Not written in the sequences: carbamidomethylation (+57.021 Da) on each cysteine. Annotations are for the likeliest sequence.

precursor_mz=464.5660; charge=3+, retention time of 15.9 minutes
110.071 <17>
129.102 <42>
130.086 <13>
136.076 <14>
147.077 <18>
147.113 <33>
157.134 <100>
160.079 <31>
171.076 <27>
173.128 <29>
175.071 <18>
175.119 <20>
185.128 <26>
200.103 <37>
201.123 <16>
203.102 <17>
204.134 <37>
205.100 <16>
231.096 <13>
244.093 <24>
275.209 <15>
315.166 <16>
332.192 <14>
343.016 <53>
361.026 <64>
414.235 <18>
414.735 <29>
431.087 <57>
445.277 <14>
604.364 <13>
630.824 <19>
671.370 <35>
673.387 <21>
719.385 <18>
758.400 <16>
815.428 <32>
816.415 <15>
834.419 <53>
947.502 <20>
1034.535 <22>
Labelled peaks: 129.10 -> y1-H2O, 130.09 -> y1-NH3, 147.11 -> y1, 204.13 -> y2, 205.10 -> a2, 315.17 -> y3-NH3, 332.19 -> y3, 445.28 -> y4, 630.82 -> y11++, 673.39 -> y6
Assignment: MTEDNKDLLQGK, 99%
Modified residues: none
Elemental formula: C57H98N16O22S
Monoisotopic mass: 1390.6762 Da
Matched intensity: 20%
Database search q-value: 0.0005
Source protein: Protein disulfide-isomerase A3 (PDIA3, P38657)
Protein's organism: Bos taurus
Measured neutral mass: 1390.676 Da
Cleavage: one end was not made by the enzyme
Residues the ladder does not order: T2-K6, D7-L8

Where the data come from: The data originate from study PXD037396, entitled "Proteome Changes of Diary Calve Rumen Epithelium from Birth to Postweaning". Species sampled: Bos taurus. The sample: strain: Holstein; material: rumen epithelium. Digestion protease: trypsin. MS/MS on Q Exactive HF, fragmentation by HCD.